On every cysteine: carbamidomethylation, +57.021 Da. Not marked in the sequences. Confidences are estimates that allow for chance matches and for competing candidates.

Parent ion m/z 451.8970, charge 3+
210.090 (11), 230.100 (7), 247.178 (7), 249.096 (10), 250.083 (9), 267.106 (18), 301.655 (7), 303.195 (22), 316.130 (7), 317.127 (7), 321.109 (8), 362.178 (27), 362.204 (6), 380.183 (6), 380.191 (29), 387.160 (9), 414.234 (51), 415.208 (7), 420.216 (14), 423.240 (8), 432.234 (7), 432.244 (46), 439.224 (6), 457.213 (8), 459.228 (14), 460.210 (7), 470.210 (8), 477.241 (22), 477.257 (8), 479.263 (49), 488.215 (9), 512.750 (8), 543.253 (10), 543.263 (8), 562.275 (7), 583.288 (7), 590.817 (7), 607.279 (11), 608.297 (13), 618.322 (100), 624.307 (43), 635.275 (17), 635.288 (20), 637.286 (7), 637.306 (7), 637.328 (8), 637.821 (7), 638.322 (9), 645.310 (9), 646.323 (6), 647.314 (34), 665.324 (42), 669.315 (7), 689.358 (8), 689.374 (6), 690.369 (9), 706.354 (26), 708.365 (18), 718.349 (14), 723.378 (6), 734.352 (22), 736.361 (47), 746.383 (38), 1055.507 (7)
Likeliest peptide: EHIVEGAWEVGK
Probability correct: 0.99
Mods: none; Formula: C61H92N16O19; Mass error: -2.4 ppm; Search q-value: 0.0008; Protein: 3-isopropylmalate dehydratase large subunit (NEF87_000074, A0ABY6HMI2); Location: 43-54; Protein's organism: Candidatus Lokiarchaeum; Measured neutral mass: 1352.669 Da; Order not shown by the fragments: E1-H2, E9-K12
Labelled peaks:
  249.096 b2-18
  267.106 b2
  316.130 WE internal
  362.178 b3-18
  380.191 b3
  414.234 y4-18
  432.244 y4
  479.263 b4
  608.297 b5
  618.322 y5
  637.328 a6
  647.314 b6-18
  665.324 b6
  689.358 y6
  708.365 a7
  718.349 b7-18
  736.361 b7
  746.383 y7

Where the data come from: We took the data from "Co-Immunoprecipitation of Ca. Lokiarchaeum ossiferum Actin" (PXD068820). Origin (species): Candidatus Lokiarchaeum ossiferum. Experimental condition: material: formaldehyde-crosslinked cell lysate; treatment: IgG beads (control); extract: immunoprecipitation, on-bead digest. For digestion, trypsin was used. The instrument in this experiment was timsTOF HT.